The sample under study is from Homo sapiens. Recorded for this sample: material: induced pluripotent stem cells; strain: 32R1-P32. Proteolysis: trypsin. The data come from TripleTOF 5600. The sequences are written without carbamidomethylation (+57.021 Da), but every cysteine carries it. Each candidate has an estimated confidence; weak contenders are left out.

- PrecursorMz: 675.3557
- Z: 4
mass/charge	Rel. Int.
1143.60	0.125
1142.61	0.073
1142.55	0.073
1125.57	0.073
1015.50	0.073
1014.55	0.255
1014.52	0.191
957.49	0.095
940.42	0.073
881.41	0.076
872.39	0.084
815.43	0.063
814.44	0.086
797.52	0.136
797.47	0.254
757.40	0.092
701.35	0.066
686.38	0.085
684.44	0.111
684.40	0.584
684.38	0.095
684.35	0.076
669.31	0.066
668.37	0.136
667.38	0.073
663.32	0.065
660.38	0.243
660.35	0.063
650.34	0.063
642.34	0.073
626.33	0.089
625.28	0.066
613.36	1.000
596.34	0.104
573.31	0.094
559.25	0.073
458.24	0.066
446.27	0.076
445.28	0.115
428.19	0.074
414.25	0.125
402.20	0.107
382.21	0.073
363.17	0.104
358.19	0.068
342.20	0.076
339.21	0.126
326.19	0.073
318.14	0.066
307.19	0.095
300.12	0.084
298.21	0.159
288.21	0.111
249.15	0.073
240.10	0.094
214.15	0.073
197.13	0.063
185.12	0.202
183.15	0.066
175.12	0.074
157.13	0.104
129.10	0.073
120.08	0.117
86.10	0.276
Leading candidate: AILFSQPLQITDTQQGCIAPVELR
Assignment confidence: 90%
Not ruled out: none found
Elemental formula: C119H196N32O37S
Calculated mass: 2697.4160 Da
Precursor mass error: -8.3 ppm
Backbone bonds with an ion: 10 of 23
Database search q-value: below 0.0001
Protein: NHL repeat-containing protein 2 (NHLRC2, Q8NBF2)
Position in protein: 700-723
Neutral mass: 2697.394 Da
Fragment matches: 175.12 [y1]; 288.21 [y2]; 613.36 [y5]; 307.19 [y5 2+]; 684.40 [y6]; 797.47 [y7]; 1014.55 [y9]; 1142.61 [y10]; 298.21 [b3]; 445.28 [b4]; 660.38 [b6]; 596.34 [y5-NH3]; 667.38 [y6-NH3]; 1125.57 [y10-NH3]; 157.13 [a2]; 197.13 [int PV]; 342.20 [int VEL]; 363.17 [int FSQ]; 86.10 [immonium L/I]; 120.08 [immonium F]